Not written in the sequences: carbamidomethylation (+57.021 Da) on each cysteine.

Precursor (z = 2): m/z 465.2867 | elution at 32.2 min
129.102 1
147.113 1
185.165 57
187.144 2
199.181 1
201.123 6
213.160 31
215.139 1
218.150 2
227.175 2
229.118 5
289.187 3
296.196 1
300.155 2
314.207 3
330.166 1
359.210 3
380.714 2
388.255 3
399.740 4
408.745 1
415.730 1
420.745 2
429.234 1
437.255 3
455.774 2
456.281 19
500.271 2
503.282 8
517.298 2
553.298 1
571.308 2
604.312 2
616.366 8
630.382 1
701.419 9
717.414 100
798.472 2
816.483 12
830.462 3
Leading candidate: IVTLDVAAK - secure
PTMs: none
Chemical formula: C42H76N10O13
Error: -0.5 ppm
Precursor neutral mass: 928.559 Da
Order taken from the database: none
Fragment assignments: y7 = 717.41, a2 = 185.17, b2 = 213.16, p-H2O²⁺ = 456.28, y8 = 816.48, y6 = 616.37, y5 = 503.28, y2-NH3 = 201.12, internal-LD = 229.12, y8-H2O²⁺ = 399.74, b3 = 314.21, y3 = 289.19, y4 = 388.26, y7²⁺ = 359.21, y2 = 218.15, y8-H2O = 798.47, internal-TL-CO = 187.14, internal-TL = 215.14, y1 = 147.11, y1-H2O = 129.10, internal-TLD = 330.17, internal-VTLD = 429.23, b3-H2O = 296.20, y8²⁺ = 408.75

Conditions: Sample conditions: run type: standard. Precursors were fragmented using HCD. The sample consists of synthetic peptides.